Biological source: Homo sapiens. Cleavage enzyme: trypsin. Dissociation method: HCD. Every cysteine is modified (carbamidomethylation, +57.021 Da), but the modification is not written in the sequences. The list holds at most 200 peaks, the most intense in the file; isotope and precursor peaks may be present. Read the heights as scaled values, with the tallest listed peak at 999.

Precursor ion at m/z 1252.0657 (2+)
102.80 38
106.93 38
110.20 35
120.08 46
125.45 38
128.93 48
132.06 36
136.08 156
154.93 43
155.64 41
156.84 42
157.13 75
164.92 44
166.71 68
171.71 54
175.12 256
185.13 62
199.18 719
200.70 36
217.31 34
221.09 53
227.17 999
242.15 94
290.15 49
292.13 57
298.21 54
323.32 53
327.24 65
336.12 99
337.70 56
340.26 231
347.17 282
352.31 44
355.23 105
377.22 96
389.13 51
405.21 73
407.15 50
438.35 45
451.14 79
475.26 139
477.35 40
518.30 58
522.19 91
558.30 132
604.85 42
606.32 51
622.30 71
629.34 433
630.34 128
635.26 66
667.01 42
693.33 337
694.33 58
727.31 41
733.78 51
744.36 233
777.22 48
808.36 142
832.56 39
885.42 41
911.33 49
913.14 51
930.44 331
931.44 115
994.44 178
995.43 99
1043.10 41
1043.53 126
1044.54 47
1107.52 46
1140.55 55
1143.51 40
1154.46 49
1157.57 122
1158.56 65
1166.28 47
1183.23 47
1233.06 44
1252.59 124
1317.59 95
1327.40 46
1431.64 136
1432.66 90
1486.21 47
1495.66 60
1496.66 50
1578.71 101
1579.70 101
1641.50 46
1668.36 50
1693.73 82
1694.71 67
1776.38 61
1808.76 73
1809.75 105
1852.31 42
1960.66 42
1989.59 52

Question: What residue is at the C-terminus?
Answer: Arginine, R.

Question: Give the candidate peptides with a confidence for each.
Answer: LLLAGYDDFNCNIWDAM(ox)KGDR 0.99

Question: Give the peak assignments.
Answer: y1 at 175.12 | y2 at 290.15 | y3 at 347.17 | y4 at 475.26 | y5 at 622.30 | y6 at 693.33 | y7 at 808.36 | y8 at 994.44 | y9 at 1107.52 | b2 at 227.17 | b3 at 340.26 | y5-64 at 558.30 | y6-64 at 629.34 | y7-64 at 744.36 | y8-64 at 930.44 | y9-64 at 1043.53 | y10-64 at 1157.57 | y12-64 at 1431.64 | y13-64 at 1578.71 | y14-64 at 1693.73 | y15-64 at 1808.76 | a2 at 199.18 | internal LA-28 at 157.13 | internal LA at 185.13 | internal GY at 221.09 | internal LAG at 242.15 | internal AGY at 292.13 | internal LLA at 298.21 | internal GYD at 336.12 | internal LLAG at 355.23 | internal LAGY at 405.21 | internal AGYD at 407.15 | internal GYDD at 451.14 | imm(F) at 120.08 | imm(Y) at 136.08 | y6-64 isotope at 630.34 | y6 isotope at 694.33 | y8-64 isotope at 931.44 | y10-64 isotope at 1158.56 | y13-64 isotope at 1579.70 | y15-64 isotope at 1809.75